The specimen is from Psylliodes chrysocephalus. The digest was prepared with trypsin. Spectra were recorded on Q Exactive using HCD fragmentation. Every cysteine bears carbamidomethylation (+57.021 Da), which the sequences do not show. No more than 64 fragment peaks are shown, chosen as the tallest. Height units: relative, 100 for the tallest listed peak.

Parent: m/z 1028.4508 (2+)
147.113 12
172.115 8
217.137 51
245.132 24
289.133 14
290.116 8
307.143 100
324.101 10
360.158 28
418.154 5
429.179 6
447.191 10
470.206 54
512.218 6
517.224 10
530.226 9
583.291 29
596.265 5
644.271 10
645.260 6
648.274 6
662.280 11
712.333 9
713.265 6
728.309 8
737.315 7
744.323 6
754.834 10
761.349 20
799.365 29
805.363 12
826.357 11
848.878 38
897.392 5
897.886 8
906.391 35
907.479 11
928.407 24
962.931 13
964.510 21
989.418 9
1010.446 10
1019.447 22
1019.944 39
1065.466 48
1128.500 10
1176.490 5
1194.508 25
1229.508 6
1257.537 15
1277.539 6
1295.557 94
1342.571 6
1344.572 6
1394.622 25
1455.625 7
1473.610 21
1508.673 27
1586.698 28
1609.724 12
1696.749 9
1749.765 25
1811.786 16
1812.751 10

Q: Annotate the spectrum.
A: 147.113 (y1+) | 217.137 (a2+) | 245.132 (b2+) | 289.133 (y2-H2O+) | 290.116 (y2-NH3+) | 307.143 (y2+) | 324.101 (YC internal) | 360.158 (b3+) | 418.154 (DSTN internal) | 429.179 (b4-H2O+) | 447.191 (b4+) | 470.206 (y3+) | 530.226 (b5-H2O+) | 583.291 (y4+) | 644.271 (b6-H2O+) | 645.260 (b6-NH3+) | 662.280 (b6+) | 712.333 (y5+) | 728.309 (b13-H2O++) | 737.315 (b13++) | 744.323 (b7-NH3+) | 754.834 (y12++) | 761.349 (b7+) | 799.365 (y6+) | 805.363 (y13++) | 848.878 (y14++) | 897.392 (y15-H2O++) | 897.886 (y15-H2O++ iso1) | 906.391 (y15++) | 928.407 (y7+) | 962.931 (y16++) | 1019.447 (parent-H2O++) | 1019.944 (parent-NH3++) | 1065.466 (y8+) | 1128.500 (b10+) | 1176.490 (y9-H2O+) | 1194.508 (y9+) | 1257.537 (b11+) | 1277.539 (y10-H2O+) | 1295.557 (y10+) | 1344.572 (b12+) | 1394.622 (y11+) | 1473.610 (b13+) | 1508.673 (y12+) | 1586.698 (b14+) | 1609.724 (y13+) | 1696.749 (y14+) | 1749.765 (b15+) | 1811.786 (y15+)

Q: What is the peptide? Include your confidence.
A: MLDSTNVTEHESELYCK
Conf.: 99%
Not ruled out: none

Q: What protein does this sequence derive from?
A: LIM zinc-binding domain-containing protein (PSYICH_LOCUS7590, A0A9P0CQ77), residues 44 to 60.